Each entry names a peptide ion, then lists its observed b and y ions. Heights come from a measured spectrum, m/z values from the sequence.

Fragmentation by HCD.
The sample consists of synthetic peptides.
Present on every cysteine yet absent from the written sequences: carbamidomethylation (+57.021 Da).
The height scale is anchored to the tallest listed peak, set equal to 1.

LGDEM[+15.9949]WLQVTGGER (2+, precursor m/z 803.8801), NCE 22
[175.119,0.273] <y1>
[415.182,0.182] <b4>
[418.204,0.545] <y4>
[519.252,1.000] <y5>
[562.218,0.182] <b5>
[618.321,0.545] <y6>
[661.314,0.273] <y11(2+)>
[746.379,1.000] <y7>
[748.297,0.273] <b6>
[859.463,0.727] <y8>
[861.381,0.545] <b7>
[989.440,0.273] <b8>
[1045.542,0.545] <y9>
[1088.508,0.364] <b9>
[1189.556,0.182] <b10>
[1192.578,0.182] <y10>

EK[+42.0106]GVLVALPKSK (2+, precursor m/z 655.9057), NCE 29
[147.113,0.160] <y1>
[234.145,0.110] <y2>
[300.155,0.310] <b2>
[456.245,0.160] <b4>
[459.293,1.000] <y4>
[569.329,0.130] <b5>
[572.377,0.230] <y5>
[591.384,0.060] <y11(2+)>
[643.414,0.500] <y6>
[668.398,0.030] <b6>
[739.435,0.020] <b7>
[742.482,0.450] <y7>
[855.566,0.620] <y8>
[954.635,0.070] <y9>
[1011.656,0.550] <y10>

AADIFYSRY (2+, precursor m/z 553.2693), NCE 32
[143.081,0.230] <b2>
[182.081,0.010] <y1>
[258.108,0.630] <b3>
[338.182,0.020] <y2>
[371.193,0.050] <b4>
[425.214,0.180] <y3>
[588.278,0.470] <y4>
[735.346,1.000] <y5>
[848.430,0.200] <y6>
[963.457,0.310] <y7>
[1034.494,0.040] <y8>

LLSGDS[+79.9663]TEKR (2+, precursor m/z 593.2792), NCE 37
[175.119,1.000] <y1>
[227.175,0.580] <b2>
[303.214,0.640] <y2>
[314.207,0.040] <b3>
[432.257,0.130] <y3>
[436.679,0.080] <y7(2+)>
[480.195,0.390] <y8(2+)>
[533.304,0.330] <y4>
[536.737,0.080] <y9(2+)>
[700.303,0.150] <y5>
[815.329,0.050] <y6>
[872.351,0.130] <y7>
[883.344,0.060] <b8>
[959.383,0.400] <y8>

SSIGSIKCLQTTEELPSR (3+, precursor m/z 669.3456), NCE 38
[175.071,0.260] <b2>
[175.119,0.360] <y1>
[262.151,0.080] <y2>
[288.155,0.030] <b3>
[345.177,0.060] <b4>
[359.204,1.000] <y3>
[432.209,0.030] <b5>
[472.288,0.810] <y4>
[545.293,0.030] <b6>
[601.330,0.770] <y5>
[730.373,0.710] <y6>
[731.372,0.300] <y12(2+)>
[787.914,0.020] <y13(2+)>
[831.421,0.660] <y7>
[833.419,0.210] <b8>
[859.941,0.050] <y15(2+)>
[916.483,0.020] <y16(2+)>
[932.468,0.770] <y8>
[946.503,0.090] <b9>
[1060.527,0.260] <y9>
[1074.561,0.030] <b10>
[1173.611,0.250] <y10>
[1175.609,0.040] <b11>
[1333.642,0.340] <y11>
[1461.737,0.060] <y12>

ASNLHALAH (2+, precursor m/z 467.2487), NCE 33
[156.077,1.000] <y1>
[159.076,0.100] <b2>
[227.114,0.260] <y2>
[273.119,0.190] <b3>
[274.651,0.150] <y5(2+)>
[331.193,0.070] <y6(2+)>
[340.198,0.170] <y3>
[386.203,0.040] <b4>
[388.214,0.100] <y7(2+)>
[411.235,0.330] <y4>
[431.730,0.200] <y8(2+)>
[523.262,0.120] <b5>
[548.294,0.370] <y5>
[594.299,0.170] <b6>
[661.378,0.090] <y6>
[707.383,0.140] <b7>
[775.421,0.050] <y7>
[778.421,0.080] <b8>
[862.453,0.020] <y8>